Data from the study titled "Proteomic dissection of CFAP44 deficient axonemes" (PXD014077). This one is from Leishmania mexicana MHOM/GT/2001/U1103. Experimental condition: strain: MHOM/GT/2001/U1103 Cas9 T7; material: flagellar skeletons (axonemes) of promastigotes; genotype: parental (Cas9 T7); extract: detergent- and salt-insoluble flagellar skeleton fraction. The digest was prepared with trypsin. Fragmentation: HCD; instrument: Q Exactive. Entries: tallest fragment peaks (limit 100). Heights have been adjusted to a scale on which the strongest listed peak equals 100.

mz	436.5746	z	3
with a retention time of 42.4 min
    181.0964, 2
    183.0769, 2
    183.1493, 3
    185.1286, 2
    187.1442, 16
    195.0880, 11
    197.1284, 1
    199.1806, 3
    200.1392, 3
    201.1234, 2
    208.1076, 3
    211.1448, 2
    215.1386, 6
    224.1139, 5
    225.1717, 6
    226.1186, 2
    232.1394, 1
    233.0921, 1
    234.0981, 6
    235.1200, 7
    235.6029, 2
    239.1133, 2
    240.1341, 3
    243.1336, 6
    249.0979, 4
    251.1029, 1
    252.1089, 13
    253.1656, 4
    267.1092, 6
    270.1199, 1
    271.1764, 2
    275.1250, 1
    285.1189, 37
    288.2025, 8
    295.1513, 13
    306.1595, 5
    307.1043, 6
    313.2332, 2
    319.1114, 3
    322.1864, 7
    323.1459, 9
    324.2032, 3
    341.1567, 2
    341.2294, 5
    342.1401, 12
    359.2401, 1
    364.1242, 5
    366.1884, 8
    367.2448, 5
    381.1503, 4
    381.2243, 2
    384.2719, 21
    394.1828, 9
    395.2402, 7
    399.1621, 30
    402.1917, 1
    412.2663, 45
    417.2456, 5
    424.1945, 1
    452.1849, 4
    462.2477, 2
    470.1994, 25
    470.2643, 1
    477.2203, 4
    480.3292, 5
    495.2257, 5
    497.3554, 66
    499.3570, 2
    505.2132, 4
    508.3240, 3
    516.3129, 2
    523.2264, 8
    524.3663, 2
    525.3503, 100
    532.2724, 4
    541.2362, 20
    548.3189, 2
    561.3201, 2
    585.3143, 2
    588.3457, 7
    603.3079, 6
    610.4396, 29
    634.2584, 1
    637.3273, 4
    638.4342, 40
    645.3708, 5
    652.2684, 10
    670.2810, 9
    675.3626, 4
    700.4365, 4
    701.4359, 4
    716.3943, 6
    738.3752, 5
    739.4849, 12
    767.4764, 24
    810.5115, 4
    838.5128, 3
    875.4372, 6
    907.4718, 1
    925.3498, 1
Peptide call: RIAALLEAAGGHE (firm)
Molecular formula: C56H94N18O18; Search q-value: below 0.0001; Residues the ladder does not order: R1-A3, H12-E13
Peak identities: 185.1286 = IA internal, 195.0880 = GH internal, 215.1386 = LE-CO internal, 235.6029 = y5^2, 243.1336 = LE internal, 252.1089 = GGH internal, 253.1656 = b2-NH3, 267.1092 = y2-H2O, 285.1189 = y2, 313.2332 = a3, 323.1459 = AGGH internal, 324.2032 = b3-NH3, 341.2294 = b3, 342.1401 = y3, 381.1503 = y4-H2O, 384.2719 = a4, 395.2402 = b4-NH3, 399.1621 = y4, 412.2663 = b4, 452.1849 = y5-H2O, 470.1994 = y5, 497.3554 = a5, 508.3240 = b5-NH3, 523.2264 = y6-H2O, 525.3503 = b5, 541.2362 = y6, 610.4396 = a6, 638.4342 = b6, 652.2684 = y7-H2O, 670.2810 = y7, 739.4849 = a7, 767.4764 = b7, 838.5128 = b8